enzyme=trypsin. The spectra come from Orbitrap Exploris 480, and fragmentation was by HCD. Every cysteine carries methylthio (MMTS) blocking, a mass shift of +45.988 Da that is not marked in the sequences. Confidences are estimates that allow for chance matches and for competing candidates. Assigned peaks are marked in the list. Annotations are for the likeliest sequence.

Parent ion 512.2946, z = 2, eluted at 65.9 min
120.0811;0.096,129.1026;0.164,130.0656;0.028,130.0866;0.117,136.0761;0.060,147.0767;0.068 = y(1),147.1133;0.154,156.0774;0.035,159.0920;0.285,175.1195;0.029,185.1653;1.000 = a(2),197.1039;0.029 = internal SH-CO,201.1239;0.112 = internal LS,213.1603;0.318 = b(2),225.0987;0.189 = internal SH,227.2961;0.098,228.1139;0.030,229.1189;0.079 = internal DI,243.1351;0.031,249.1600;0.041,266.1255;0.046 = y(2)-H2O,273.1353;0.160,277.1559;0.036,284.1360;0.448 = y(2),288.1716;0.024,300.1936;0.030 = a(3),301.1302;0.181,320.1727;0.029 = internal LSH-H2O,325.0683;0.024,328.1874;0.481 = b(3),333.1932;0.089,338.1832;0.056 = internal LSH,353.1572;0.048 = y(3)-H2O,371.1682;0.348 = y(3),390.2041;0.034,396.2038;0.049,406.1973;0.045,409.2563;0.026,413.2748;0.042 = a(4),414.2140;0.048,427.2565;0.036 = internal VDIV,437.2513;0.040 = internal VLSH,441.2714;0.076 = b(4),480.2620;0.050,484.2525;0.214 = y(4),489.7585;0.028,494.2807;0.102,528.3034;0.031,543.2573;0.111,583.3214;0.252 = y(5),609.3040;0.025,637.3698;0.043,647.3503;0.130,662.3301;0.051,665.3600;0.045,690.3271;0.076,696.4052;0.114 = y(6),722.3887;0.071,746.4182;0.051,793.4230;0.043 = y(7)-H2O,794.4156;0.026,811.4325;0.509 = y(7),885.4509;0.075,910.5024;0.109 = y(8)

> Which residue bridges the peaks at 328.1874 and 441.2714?
The gap equals 113.0840 and corresponds to leucine or isoleucine (L/I), which has a residue mass of 113.0841.

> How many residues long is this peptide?
Length: 9 residues.

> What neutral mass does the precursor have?
Mass (neutral) 1022.575 Da, computed as (m/z − 1.00728) × 2.

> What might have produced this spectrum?
IVDIVLSHQ
Match probability: 99%